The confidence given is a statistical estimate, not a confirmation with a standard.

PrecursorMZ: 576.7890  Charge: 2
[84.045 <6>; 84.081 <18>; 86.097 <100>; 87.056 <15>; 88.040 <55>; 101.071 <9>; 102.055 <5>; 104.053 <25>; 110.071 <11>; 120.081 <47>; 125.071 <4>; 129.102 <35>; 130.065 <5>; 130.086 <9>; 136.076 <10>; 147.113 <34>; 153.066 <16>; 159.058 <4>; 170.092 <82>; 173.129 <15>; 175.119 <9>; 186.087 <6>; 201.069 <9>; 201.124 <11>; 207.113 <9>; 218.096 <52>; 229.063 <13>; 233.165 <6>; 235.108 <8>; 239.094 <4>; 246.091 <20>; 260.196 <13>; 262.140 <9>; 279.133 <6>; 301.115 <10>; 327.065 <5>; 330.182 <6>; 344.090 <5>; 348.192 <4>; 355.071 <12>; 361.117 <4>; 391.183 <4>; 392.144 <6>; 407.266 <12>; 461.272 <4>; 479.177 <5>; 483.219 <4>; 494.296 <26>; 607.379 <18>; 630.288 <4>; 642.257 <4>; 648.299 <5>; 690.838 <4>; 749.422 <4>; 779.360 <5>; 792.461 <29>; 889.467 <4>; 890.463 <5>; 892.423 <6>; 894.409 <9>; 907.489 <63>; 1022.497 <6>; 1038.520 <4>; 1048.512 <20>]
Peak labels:
* 147.113 = y1
* 260.196 = y2
* 407.266 = y3
* 494.296 = y4
* 607.379 = y5
* 792.461 = y7
* 907.489 = y8
* 1038.520 = y9
* 246.091 = b2
* 361.117 = b3
* 129.102 = y1-H2O
* 130.086 = y1-NH3
* 889.467 = y8-H2O
* 890.463 = y8-NH3
* 229.063 = b2-NH3
* 344.090 = b3-NH3
* 642.257 = b6-NH3
* 87.056 = a1
* 218.096 = a2
* 173.129 = int(LS-CO)
* 186.087 = int(GQ)
* 201.124 = int(LS)
* 207.113 = int(SF-CO)
* 235.108 = int(SF)
* 301.115 = int(DGQ)
* 330.182 = int(LSF-H2O)
* 348.192 = int(LSF)
* 461.272 = int(LSFL)
* 84.045 = immonium Q-NH3
* 84.081 = immonium K-NH3
* 86.097 = immonium L/I
* 88.040 = immonium D
* 101.071 = immonium Q
* 104.053 = immonium M
* 120.081 = immonium F
Top candidate: NMDGQLSFLK
Estimated confidence: 0.99
Lower-ranked matches: nothing close
Modified residues: none; Calculated mass: 1151.5645 Da; Precursor mass error: -0.9 ppm; Share of listed intensity explained: 71%; Bonds covered: 8 of 9; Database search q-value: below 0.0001; Measured neutral mass: 1151.563 Da; Order taken from the database: G4-Q5

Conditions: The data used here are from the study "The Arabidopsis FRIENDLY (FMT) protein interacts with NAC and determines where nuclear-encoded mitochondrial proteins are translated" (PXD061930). The sample originates from Arabidopsis thaliana. Conditions of this sample: material: seedlings; time: 8 days growth, 6 h biotin labelling; medium: liquid medium; extract: streptavidin-purified biotinylated proteins, on-bead trypsin digest. Cleavage enzyme: trypsin. The data come from Q Exactive Plus.